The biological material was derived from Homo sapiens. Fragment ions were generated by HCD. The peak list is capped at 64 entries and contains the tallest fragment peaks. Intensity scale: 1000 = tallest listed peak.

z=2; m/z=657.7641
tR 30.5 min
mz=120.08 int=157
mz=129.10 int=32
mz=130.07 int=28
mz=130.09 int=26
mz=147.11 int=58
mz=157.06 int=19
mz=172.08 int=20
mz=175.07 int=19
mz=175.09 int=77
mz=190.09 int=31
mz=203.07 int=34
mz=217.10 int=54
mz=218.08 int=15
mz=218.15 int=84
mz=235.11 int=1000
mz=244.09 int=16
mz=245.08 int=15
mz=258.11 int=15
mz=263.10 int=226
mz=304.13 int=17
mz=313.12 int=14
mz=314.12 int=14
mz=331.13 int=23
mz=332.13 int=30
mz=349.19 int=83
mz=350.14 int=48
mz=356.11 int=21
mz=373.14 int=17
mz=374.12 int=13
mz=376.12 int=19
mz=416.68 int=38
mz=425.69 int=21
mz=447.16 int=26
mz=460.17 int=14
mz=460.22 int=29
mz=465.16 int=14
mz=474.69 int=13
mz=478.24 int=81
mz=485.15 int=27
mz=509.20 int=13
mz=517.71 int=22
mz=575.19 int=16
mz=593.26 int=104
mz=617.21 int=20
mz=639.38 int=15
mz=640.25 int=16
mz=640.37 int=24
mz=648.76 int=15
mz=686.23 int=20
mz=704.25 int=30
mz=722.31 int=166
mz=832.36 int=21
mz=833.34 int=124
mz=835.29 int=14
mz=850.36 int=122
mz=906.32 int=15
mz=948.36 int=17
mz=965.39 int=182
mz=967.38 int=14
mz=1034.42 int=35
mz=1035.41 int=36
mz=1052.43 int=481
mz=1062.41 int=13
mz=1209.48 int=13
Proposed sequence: DFSDQEDEMAK
Certainty: 99%
PTMs: none | Molecular formula: C53H79N13O24S | Monoisotopic mass: 1313.5082 Da | Error: +4.2 ppm | Explained intensity: 87% | Bonds covered: 9 of 10 | Protein's organism: Homo sapiens | Neutral mass: 1313.514 Da | Order not shown by the fragments: D1-F2
Explained peaks: 120.08 [Imm-F], 129.10 [y1-H2O], 130.09 [y1-NH3], 147.11 [y1], 175.07 [int(SD-CO)], 203.07 [int(SD)], 218.15 [y2], 235.11 [a2], 244.09 [int(DQ)], 245.08 [int(ED)], 258.11 [int(QE)], 263.10 [b2], 313.12 [int(SDQ-H2O)], 331.13 [int(SDQ)], 332.13 [b3-H2O], 349.19 [y3], 350.14 [b3], 356.11 [int(EDE-H2O)], 373.14 [int(DQE)], 374.12 [int(EDE)], 376.12 [int(DEM)], 416.68 [y7-H2O²⁺], 425.69 [y7²⁺], 447.16 [b4-H2O], 460.17 [int(SDQE)], 460.22 [y4-H2O], 465.16 [b4], 474.69 [y8-NH3²⁺], 478.24 [y4], 517.71 [y9-H2O²⁺], 593.26 [y5], 648.76 [parent-H2O²⁺], 704.25 [b6-H2O], 722.31 [y6], 832.36 [y7-H2O], 833.34 [y7-NH3], 850.36 [y7], 948.36 [y8-NH3], 965.39 [y8], 1034.42 [y9-H2O], 1052.43 [y9]